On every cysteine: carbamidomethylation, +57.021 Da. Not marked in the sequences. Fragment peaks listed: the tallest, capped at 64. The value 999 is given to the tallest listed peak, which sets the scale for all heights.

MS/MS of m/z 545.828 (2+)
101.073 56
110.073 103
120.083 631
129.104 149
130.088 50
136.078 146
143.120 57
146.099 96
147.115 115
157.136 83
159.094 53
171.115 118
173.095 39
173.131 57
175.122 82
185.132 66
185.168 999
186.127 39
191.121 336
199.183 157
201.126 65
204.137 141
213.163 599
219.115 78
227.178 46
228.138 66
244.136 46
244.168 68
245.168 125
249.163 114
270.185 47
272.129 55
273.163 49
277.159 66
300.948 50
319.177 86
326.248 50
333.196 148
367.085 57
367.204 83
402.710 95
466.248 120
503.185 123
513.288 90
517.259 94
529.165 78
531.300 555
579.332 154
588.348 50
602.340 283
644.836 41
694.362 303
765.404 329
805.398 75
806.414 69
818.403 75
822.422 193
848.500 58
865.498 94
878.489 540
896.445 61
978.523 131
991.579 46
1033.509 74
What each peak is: 147.12 -> y1 +K, 333.20 -> y2 +W, 531.30 -> y4 +PT, 602.34 -> y5 +A, 765.40 -> y6 +Y, 878.49 -> y7 +L, 991.58 -> y8 +I, 213.16 -> b2 +VI, 326.25 -> b3 +L, 129.10 -> y1-H2O, 130.09 -> y1-NH3, 513.29 -> y4-H2O, 185.17 -> a2, 199.18 -> int(IL-CO), 227.18 -> int(IL), 249.16 -> int(LY-CO), 277.16 -> int(LY), 136.08 -> imm. Y, 159.09 -> imm. W
Leading candidate: VILYAPTWK
ID confidence: 0.99
Modified residues: none | Chemical formula: C55H83N11O12 | Monoisotopic mass: 1089.6223 Da | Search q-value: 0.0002 | Precursor neutral mass: 1089.641 Da | Residues the ladder does not order: P6-T7

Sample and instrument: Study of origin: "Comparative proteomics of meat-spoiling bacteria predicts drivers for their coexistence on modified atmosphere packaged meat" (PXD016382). The sample: material: bacterial cells; medium: meat simulation medium; time: exponential growth phase. Proteins were cut into peptides with trypsin. Acquisition details: instrument Q Exactive HF-X, fragmentation HCD.